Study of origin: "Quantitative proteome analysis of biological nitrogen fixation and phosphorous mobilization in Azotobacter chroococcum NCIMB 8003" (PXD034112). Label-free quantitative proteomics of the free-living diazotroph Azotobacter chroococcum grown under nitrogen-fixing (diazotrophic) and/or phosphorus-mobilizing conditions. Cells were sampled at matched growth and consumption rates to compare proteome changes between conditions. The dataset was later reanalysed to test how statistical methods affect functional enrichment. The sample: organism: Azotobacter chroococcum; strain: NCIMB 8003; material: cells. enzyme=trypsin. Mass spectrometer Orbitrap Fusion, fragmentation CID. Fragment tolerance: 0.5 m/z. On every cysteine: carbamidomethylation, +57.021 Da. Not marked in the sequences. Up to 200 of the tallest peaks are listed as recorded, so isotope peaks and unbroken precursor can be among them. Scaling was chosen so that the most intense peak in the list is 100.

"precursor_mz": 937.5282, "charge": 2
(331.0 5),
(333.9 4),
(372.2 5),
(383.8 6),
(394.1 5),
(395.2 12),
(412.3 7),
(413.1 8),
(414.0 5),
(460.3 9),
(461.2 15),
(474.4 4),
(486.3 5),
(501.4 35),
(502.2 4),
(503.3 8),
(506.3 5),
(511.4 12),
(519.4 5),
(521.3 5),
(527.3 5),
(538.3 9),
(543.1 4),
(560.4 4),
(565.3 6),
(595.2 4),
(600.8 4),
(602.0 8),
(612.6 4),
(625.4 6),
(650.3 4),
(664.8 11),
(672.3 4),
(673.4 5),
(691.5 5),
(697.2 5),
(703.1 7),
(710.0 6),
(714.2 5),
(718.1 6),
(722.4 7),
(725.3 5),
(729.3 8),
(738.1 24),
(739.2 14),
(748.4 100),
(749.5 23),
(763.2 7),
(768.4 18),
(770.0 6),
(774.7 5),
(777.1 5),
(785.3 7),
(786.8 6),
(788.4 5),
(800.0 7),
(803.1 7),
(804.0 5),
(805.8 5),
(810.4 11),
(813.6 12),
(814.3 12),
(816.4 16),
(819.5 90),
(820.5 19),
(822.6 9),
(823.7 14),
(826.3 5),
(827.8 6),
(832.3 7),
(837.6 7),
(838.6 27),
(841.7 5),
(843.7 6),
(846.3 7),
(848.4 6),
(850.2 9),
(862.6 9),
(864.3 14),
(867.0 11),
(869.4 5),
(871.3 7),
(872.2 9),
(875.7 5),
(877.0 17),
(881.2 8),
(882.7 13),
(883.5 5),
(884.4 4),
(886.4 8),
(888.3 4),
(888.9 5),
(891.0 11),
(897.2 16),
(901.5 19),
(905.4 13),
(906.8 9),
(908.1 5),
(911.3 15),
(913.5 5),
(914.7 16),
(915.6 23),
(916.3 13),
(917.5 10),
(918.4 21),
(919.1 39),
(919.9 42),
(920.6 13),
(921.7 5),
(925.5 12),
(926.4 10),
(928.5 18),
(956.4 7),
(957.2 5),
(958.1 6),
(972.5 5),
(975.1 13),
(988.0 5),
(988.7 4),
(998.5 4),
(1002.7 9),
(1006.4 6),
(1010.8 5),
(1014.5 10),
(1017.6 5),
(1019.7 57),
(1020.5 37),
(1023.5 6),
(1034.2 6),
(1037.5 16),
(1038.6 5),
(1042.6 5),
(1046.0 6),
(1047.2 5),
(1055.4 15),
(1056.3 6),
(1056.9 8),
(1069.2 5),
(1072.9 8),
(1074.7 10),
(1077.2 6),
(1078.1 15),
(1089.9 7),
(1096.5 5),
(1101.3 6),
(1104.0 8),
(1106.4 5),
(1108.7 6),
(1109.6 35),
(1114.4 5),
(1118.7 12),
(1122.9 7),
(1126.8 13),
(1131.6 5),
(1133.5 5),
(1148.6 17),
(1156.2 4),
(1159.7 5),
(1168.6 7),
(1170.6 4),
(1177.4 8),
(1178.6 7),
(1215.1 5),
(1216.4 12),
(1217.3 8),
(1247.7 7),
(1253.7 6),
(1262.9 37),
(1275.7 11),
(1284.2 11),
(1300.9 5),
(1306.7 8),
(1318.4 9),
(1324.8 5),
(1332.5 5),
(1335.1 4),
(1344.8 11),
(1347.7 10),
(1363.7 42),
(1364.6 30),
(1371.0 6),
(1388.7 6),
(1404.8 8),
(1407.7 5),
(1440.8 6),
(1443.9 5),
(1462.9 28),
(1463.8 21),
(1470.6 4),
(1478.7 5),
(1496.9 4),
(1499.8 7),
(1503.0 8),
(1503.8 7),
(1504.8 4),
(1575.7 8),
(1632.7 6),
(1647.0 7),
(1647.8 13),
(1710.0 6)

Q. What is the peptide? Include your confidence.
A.
1. QVAIVTNETVAPLYLDK (99%)

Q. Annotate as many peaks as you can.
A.
mz,ion
395.2,b4-NH3
412.3,b4
501.4,y9-H2O²⁺
511.4,b5
521.3,y4-NH3
538.3,y4
748.4,y6
749.5,y6 M+1
819.5,y7
820.5,y7 M+1
838.6,b8-NH3
901.5,y8-NH3
918.4,y8
928.5,precursor-H2O²⁺
1002.7,y9-NH3
1019.7,y9
1020.5,y9 M+1
1037.5,b10-H2O
1055.4,b10
1056.3,b10 M+1
1108.7,b11-H2O
1109.6,b11-NH3
1126.8,b11
1148.6,y10
1262.9,y11
1363.7,y12
1364.6,y12 M+1
1462.9,y13
1463.8,y13 M+1
1499.8,b14
1647.0,y15
1710.0,b16-H2O

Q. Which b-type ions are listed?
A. b4, b5, b10, b11 and b14.